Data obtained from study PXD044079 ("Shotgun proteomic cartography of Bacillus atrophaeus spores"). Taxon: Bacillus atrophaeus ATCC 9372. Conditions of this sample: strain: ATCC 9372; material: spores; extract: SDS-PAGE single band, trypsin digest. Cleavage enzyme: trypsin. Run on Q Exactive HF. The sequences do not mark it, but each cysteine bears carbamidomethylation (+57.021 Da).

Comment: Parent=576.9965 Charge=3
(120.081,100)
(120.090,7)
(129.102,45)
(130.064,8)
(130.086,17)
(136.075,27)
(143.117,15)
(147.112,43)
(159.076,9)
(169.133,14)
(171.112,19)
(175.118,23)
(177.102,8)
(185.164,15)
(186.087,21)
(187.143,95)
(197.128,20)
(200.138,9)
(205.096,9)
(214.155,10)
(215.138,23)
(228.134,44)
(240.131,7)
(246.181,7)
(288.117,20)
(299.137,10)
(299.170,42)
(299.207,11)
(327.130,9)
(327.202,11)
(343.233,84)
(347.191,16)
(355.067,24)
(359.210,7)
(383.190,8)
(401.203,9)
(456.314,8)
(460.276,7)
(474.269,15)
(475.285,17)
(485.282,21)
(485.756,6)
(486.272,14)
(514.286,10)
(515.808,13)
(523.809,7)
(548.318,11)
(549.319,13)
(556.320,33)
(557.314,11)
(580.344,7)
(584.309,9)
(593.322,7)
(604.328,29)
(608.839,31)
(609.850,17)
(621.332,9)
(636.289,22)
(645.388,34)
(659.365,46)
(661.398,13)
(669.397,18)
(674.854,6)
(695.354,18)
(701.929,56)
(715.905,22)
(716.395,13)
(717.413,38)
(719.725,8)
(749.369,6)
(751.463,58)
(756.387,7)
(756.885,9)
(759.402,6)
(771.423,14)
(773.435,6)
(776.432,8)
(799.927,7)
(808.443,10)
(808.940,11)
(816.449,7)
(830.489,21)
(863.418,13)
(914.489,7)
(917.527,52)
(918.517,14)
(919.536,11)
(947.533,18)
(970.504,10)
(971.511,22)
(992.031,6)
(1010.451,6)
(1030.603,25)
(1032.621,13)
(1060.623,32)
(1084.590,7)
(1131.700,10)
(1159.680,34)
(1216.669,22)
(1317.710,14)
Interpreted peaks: y1 +K (147.112); y3 +AE (347.191); y4 +K (475.285); y5 +E (604.328); y6 +I (717.413); y6(2+) (359.210); y7 +L (830.489); y8 +S (917.527); y9 +L (1030.603); y9(2+) (515.808); y11 +GE (1216.669); y11(2+) (608.839); y12 +T (1317.710); y12(2+) (659.365); y13(2+) +L (715.905); y15(2+) +GQ (808.443); b2 +LG (171.112); b3 +Q (299.170); y1-H2O (129.102); y1-NH3 (130.086); y14-NH3(2+) (771.423); y15-NH3(2+) (799.927); a2 (143.117); int TGE (288.117); int LTGE (401.203); y15(2+) isotope (808.940)
Best hit: LGQLTGELSLIEKAEK, very high
Formula: C76H133N19O26 | Precursor error: +0.4 ppm | Backbone bonds with an ion: 13 of 15 | Source protein: Spermatogenesis-associated protein 20-like TRX domain-containing protein (BATR1942_18470, A0ABM5M3A2) | Precursor neutral mass: 1727.968 Da
Looks chimeric with: GGIVLAIRNELHIPVK (3+), giving b3 (228.134); y2 (246.181); b4 (327.202); y3 (343.233); y4 (456.314)